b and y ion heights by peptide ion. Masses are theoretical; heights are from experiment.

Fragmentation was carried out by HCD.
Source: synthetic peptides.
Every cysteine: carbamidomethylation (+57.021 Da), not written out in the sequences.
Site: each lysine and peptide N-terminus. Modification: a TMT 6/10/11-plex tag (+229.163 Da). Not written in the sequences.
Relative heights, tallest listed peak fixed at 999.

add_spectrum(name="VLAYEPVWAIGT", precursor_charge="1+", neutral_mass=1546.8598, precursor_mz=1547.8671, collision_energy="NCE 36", mzs=np.array([329.239, 442.323, 513.360, 676.423, 805.466, 902.518, 1001.587, 1187.666, 1258.703]), intensities=np.array([490, 629, 999, 589, 759, 240, 180, 40, 40]), assignment=["b1", "b2", "b3", "b4", "b5", "b6", "b7", "b8", "b9"])

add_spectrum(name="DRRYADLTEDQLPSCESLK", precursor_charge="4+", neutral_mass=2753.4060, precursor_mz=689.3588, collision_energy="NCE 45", mzs=np.array([251.153, 329.203, 336.180, 345.197, 373.875, 376.276, 407.558, 410.735, 446.254, 450.572, 488.914, 489.360, 501.298, 503.767, 525.279, 560.309, 569.295, 576.392, 610.833, 675.354, 703.363, 705.434, 732.868, 796.897, 865.465, 891.500, 952.497, 1049.550]), intensities=np.array([10, 20, 170, 420, 10, 999, 20, 20, 100, 10, 90, 300, 40, 470, 20, 50, 10, 390, 40, 120, 40, 140, 400, 80, 60, 10, 60, 40]), assignment=["b2^2", "b3^2", "b6^3", "b1", "b7^3", "y1", "b8^3", "b4^2", "b5^2", "b9^3", "b10^3", "y2", "b2", "b6^2", "y7^2", "b7^2", "b12^3", "y3", "b8^2", "b9^2", "y10^2", "y4", "b10^2", "b11^2", "y5", "b5", "y6", "y7"])

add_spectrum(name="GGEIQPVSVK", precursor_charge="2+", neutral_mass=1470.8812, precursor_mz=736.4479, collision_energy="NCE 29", mzs=np.array([287.192, 344.213, 376.276, 473.256, 475.344, 562.376, 586.340, 661.445, 714.398, 758.497, 811.451, 886.556, 910.520, 997.552, 999.640, 1096.620, 1185.704]), intensities=np.array([20, 20, 340, 270, 120, 190, 270, 20, 849, 999, 20, 210, 200, 110, 140, 150, 50]), assignment=["b1", "b2", "y1", "b3", "y2", "y3", "b4", "y4", "b5", "y5", "b6", "y6", "b7", "b8", "y7", "b9", "y9"])

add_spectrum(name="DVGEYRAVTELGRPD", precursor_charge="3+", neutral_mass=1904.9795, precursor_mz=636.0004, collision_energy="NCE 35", mzs=np.array([231.098, 345.197, 475.251, 501.287, 557.304, 560.303, 638.836, 675.349, 686.347, 731.891, 760.401, 781.402, 787.394, 886.463, 957.500]), intensities=np.array([599, 300, 200, 200, 300, 200, 999, 300, 100, 100, 200, 200, 300, 100, 100]), assignment=["y2", "b1", "b6^2", "b3", "y5", "b8^2", "y11^2", "b10^2", "y6", "b11^2", "b12^2", "y14^2", "y7", "y8", "y9"])

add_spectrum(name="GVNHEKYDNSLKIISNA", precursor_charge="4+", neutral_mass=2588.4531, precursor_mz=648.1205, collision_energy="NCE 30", mzs=np.array([204.098, 291.130, 319.185, 375.226, 383.706, 386.260, 404.214, 429.580, 467.922, 500.303, 505.937, 517.298, 534.947, 562.335, 572.642, 637.362, 691.728, 701.380, 729.423, 758.401, 766.405, 767.117, 796.128, 801.917, 834.142, 858.459, 874.556, 912.535, 977.057, 987.640, 1074.672, 1188.715, 1303.742]), intensities=np.array([226, 214, 155, 202, 226, 24, 71, 131, 511, 131, 238, 48, 511, 59, 143, 59, 999, 155, 916, 71, 24, 701, 309, 48, 83, 24, 143, 59, 24, 36, 24, 36, 12]), assignment=["y2", "y3", "b4^2", "b6^3", "b5^2", "b2", "y4", "b7^3", "b8^3", "b3", "b9^3", "y5", "b10^3", "b6^2", "b11^3", "b4", "b12^3", "b8^2", "b13^3", "b9^2", "b5", "b14^3", "b15^3", "b10^2", "b16^3", "b11^2", "y6", "y12^2", "y13^2", "y7", "y8", "y9", "y10"])

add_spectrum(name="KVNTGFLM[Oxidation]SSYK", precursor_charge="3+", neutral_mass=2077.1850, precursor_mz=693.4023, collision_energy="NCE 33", mzs=np.array([343.752, 376.276, 400.773, 451.297, 479.808, 539.339, 553.342, 587.428, 609.884, 626.371, 683.402, 713.403, 726.918, 770.434, 860.439, 1105.677]), intensities=np.array([50, 250, 150, 150, 400, 999, 949, 50, 849, 300, 350, 599, 100, 50, 150, 50]), assignment=["b2^2", "y1", "b3^2", "b4^2", "b5^2", "y2", "b6^2", "b1", "b7^2", "y3", "b8^2", "y4", "b9^2", "b10^2", "y5", "b6"])

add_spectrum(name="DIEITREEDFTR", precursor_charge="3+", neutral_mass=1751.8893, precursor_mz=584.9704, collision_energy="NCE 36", mzs=np.array([175.119, 276.167, 345.197, 423.235, 458.281, 479.282, 538.262, 583.794, 587.324, 608.325, 648.315, 665.838, 667.305, 700.408, 704.857, 739.372, 789.896, 796.347, 801.456]), intensities=np.array([413, 34, 207, 620, 172, 103, 138, 241, 620, 103, 34, 999, 103, 172, 241, 103, 69, 138, 34]), assignment=["y1", "y2", "b1", "y3", "b2", "b6^2", "y4", "y9^2", "b3", "b8^2", "y10^2", "b9^2", "y5", "b4", "y11^2", "b10^2", "b11^2", "y6", "b5"])

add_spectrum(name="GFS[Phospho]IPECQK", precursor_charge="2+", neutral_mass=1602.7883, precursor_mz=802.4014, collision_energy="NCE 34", mzs=np.array([287.192, 376.276, 434.260, 445.734, 504.334, 601.258, 664.365, 714.343, 793.408, 890.460, 1003.544]), intensities=np.array([210, 260, 260, 40, 60, 20, 240, 10, 90, 999, 150]), assignment=["b1", "y1", "b2", "y5^2", "y2", "b3", "y3", "b4", "y4", "y5", "y6"])

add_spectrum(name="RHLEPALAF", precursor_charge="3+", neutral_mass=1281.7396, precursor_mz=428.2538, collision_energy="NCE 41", mzs=np.array([166.086, 237.123, 262.169, 318.711, 383.232, 386.271, 431.758, 467.277, 523.330, 523.819, 636.414, 765.457, 862.510, 933.547]), intensities=np.array([809, 70, 110, 110, 539, 120, 999, 440, 90, 40, 50, 220, 60, 140]), assignment=["y1", "y2", "b2^2", "b3^2", "b4^2", "b1", "b5^2", "b6^2", "b2", "b7^2", "b3", "b4", "b5", "b6"])

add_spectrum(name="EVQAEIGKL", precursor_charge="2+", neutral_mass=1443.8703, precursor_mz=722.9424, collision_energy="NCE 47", mzs=np.array([132.102, 359.213, 458.281, 489.360, 546.381, 586.340, 657.377, 659.465, 786.419, 788.508, 859.545, 899.504, 956.525, 1086.672]), intensities=np.array([10, 999, 430, 80, 310, 490, 270, 140, 340, 60, 70, 50, 20, 20]), assignment=["y1", "b1", "b2", "y2", "y3", "b3", "b4", "y4", "b5", "y5", "y6", "b6", "b7", "y8"])

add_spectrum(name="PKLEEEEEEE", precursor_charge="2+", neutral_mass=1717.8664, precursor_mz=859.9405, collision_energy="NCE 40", mzs=np.array([148.060, 277.103, 528.329, 592.850, 657.371, 684.481, 721.893, 786.414, 797.565, 926.608, 1055.650, 1184.693, 1313.735]), intensities=np.array([160, 30, 559, 869, 999, 140, 490, 150, 70, 100, 80, 70, 40]), assignment=["y1", "y2", "b5^2", "b6^2", "b7^2", "b2", "b8^2", "b9^2", "b3", "b4", "b5", "b6", "b7"])